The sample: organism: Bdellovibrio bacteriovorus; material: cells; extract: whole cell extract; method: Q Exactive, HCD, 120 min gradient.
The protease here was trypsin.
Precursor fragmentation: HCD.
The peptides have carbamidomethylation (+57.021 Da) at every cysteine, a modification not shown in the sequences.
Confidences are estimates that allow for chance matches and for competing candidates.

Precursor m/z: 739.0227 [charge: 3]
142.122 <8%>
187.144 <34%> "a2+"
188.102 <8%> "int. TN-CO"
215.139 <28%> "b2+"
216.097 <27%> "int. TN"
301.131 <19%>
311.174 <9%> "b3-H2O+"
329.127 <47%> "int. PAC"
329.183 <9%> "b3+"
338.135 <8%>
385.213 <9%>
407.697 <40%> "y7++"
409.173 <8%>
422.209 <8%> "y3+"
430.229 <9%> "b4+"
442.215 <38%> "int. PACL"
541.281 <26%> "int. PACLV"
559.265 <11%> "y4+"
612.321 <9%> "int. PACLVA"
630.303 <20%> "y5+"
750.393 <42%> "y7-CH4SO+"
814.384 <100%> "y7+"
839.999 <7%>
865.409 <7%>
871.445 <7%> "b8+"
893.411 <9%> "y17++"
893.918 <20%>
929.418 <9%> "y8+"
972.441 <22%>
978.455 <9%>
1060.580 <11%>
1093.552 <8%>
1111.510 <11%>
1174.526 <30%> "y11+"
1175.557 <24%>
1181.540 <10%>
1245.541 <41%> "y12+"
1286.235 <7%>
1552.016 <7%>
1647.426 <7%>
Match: LTNTPACLVASSADPSAHM(+15.99)QK, probability 99%
Modified residues: oxidation on M19
Precursor error: +2.4 ppm
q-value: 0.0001
From protein: Chaperone protein HtpG (htpG, P61184)
Neutral mass: 2214.046 Da